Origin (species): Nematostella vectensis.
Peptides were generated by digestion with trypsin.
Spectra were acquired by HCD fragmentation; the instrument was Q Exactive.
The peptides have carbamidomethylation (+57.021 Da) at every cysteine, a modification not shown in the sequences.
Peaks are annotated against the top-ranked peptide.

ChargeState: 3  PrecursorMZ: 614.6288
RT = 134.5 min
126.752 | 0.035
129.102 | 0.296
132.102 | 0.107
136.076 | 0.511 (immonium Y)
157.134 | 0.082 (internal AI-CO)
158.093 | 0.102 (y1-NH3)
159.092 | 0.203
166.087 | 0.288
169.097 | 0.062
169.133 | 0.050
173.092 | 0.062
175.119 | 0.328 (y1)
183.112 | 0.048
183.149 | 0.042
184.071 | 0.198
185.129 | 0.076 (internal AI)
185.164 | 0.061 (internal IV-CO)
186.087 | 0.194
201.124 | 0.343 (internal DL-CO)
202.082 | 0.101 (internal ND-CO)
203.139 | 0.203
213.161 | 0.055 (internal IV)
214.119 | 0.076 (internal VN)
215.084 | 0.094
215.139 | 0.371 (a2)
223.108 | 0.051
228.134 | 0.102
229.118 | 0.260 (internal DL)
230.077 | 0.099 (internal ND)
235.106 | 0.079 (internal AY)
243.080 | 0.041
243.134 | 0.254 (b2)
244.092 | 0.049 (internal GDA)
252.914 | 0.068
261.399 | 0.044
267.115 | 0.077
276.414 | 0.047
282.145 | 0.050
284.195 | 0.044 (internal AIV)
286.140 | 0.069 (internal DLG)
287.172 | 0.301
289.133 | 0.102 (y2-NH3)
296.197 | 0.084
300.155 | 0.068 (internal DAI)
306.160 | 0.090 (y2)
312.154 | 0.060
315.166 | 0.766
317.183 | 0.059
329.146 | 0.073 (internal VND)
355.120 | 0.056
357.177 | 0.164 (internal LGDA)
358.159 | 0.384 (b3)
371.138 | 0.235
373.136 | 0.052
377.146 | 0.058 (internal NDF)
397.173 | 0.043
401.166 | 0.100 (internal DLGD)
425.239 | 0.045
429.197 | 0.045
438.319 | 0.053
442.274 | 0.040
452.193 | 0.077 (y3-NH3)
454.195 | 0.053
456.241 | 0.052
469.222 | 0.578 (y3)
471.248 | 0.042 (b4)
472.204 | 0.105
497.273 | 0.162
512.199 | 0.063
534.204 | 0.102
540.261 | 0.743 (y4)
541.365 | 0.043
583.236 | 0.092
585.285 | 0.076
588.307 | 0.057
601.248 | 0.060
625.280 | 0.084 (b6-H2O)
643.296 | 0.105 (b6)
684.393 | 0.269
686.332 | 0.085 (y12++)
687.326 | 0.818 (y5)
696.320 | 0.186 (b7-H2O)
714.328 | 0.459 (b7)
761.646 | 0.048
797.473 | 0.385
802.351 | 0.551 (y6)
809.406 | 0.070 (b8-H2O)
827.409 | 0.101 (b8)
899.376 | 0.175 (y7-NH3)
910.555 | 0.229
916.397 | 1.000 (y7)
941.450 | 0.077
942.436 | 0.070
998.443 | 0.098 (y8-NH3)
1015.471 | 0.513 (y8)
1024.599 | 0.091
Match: LEDLGDAIVNDFAYMR (99%)
Modifications: none | Elemental formula: C81H124N20O27S | Calculated mass: 1840.8665 Da | Matched intensity: 61% | Cleavages seen: 13 of 15 | Protein match: GOLD domain-containing protein (NEMVEDRAFT_v1g185723, A7S4Z3) | Position in protein: 142-157 | Taxon: Nematostella vectensis | Order not fixed by the main ion series: L1-E2, G5-D6